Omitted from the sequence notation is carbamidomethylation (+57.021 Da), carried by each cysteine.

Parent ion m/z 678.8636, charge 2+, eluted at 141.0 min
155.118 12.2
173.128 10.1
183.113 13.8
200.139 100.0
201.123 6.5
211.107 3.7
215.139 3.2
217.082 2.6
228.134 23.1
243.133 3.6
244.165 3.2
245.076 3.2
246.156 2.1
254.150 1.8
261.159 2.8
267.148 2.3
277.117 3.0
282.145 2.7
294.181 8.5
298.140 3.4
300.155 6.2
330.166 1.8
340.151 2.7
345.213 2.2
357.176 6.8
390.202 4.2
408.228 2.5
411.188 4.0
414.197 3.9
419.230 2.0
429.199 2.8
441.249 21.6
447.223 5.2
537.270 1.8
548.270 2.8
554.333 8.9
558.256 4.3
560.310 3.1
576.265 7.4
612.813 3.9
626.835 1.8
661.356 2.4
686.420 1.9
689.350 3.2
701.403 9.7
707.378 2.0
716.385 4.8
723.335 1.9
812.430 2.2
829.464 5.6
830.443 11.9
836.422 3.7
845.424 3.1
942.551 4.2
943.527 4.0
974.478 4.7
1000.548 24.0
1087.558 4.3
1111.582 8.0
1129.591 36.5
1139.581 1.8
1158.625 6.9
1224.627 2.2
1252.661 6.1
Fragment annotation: {"a2+": 200.14, "b2-NH3+": 211.11, "int. IE-CO": 215.14, "b2+": 228.13, "int. IE": 243.13, "int. FI": 261.16, "int. EF": 277.12, "int. IEG-H2O": 282.15, "y2+": 294.18, "int. IEG": 300.16, "b3-NH3+": 340.15, "b3+": 357.18, "int. IEF": 390.20, "int. FIF": 408.23, "b4+": 414.20, "int. EGIE": 429.20, "y3+": 441.25, "int. GIEF": 447.22, "int. EFIF": 537.27, "y4+": 554.33, "y5+": 701.40, "y6-H2O+": 812.43, "y6+": 830.44, "y7+": 943.53, "y8+": 1000.55, "y9-H2O+": 1111.58, "y9+": 1129.59}
Call: NIEGIEFIFFK
ID confidence: very strong
PTMs: none; Intensity explained: 67%; Protein match: PhoH-like protein (phoH, O67366); Position in protein: 297-307; Neutral mass: 1355.713 Da

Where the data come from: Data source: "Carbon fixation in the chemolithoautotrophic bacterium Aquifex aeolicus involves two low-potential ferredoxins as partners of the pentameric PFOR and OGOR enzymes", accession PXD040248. The sample is from Aquifex aeolicus. Enzymatic digestion was performed using trypsin. The peptide ions were fragmented by HCD; the mass spectrometer was Q Exactive.